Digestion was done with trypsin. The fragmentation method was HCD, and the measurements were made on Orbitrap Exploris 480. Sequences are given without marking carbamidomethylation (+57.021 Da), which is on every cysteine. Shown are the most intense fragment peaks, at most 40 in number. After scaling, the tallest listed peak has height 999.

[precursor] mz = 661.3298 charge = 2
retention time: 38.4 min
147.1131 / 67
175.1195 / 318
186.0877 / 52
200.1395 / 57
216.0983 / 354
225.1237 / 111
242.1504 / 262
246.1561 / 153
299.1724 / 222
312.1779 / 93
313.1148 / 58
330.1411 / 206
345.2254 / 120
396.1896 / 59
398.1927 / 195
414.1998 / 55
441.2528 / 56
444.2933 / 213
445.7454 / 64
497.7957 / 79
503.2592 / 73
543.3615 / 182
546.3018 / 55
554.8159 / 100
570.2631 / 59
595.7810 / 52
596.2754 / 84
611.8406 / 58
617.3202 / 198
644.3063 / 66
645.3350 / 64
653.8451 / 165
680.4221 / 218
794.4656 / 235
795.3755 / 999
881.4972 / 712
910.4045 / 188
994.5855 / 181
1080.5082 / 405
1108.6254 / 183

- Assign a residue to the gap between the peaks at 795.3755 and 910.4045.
  A residue mass of 115.0269, that of aspartate (D), matches the observed gap of 115.0290.

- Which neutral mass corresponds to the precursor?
  The neutral mass is 1320.645 Da, from (m/z − 1.00728) × 2.

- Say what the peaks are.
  {"175.1195": "y1+", "186.0877": "internal-QG", "225.1237": "b2-NH3+", "242.1504": "b2+", "299.1724": "b3+", "312.1779": "y2+", "398.1927": "y6++", "414.1998": "internal-QGLD", "570.2631": "y4+", "595.7810": "y10-H2O++", "596.2754": "y10-NH3++", "795.3755": "y6+", "910.4045": "y7+", "1080.5082": "y9+"}

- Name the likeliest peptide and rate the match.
  * IQGLDPQEEHR, probability 0.99

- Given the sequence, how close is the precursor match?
  The error is +2.1 ppm, given a calculated m/z of 661.3284.

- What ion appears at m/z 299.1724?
  mz=299.1724; ion=b3+; description=the first 3 residues (IQG), charge 1+

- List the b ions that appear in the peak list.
  b2 and b3.